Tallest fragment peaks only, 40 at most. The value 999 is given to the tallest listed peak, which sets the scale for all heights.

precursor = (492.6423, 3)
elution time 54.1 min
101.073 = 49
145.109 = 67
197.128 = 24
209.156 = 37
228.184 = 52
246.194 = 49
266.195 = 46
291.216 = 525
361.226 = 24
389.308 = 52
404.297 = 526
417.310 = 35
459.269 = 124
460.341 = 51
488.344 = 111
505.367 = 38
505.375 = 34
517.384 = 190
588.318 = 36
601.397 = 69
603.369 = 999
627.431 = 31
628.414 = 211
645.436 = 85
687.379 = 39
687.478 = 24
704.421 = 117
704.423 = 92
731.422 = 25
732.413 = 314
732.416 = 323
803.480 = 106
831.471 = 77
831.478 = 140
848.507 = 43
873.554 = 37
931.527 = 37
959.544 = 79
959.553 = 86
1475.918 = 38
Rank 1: [iTRAQ4plex]-K[iTRAQ4plex]ADEVQILK[iTRAQ4plex] - 99%
Modified residues: an iTRAQ 4-plex tag on the N-terminus, an iTRAQ 4-plex tag on K1 and an iTRAQ 4-plex tag on K9; Formula: C58[13C]9H118N15[15N]3O18; Theoretical neutral mass: 1474.9084 Da; Mass error: -2.3 ppm; Backbone bonds with an ion: 8 of 8; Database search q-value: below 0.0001; From protein: Glutamine synthetase (glnA, B7J4K9); Taxon: Acidithiobacillus ferrooxidans; Order taken from the database: none
Annotated peaks: whole tag at 145.109, b1^2+ at 209.156, y1 at 291.216, a1 at 389.308, y2 at 404.297, b1 at 417.310, a2 at 460.341, b2 at 488.344, y3 at 517.384, b3 at 603.369, y4-H2O at 627.431, y4-NH3 at 628.414, y4 at 645.436, a4 at 704.421, b4 at 732.413, b5 at 831.478, y6 at 873.554, b6 at 959.544, p at 1475.918

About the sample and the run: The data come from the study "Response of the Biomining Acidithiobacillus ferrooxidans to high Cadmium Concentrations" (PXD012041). This one is from Acidithiobacillus ferrooxidans ATCC 53993. Cells washed, sonicated; proteins precipitated, reduced (TCEP), alkylated (MMTS), trypsin-digested, iTRAQ 4-plex labelled (114 control, 115 adapted 100 mM CdSO4, 116 75 mM CdSO4 shock), pooled; nanoLC C18 250 min gradient, TripleTOF 5600 IDA. Sample conditions: strain: ATCC 53993; material: cells; itraq mix: control (114), adapted to 100 mM CdSO4 (115), 60 min shock in 75 mM CdSO4 (116). Peptides were produced with trypsin as the protease. Instrument used: TripleTOF 5600.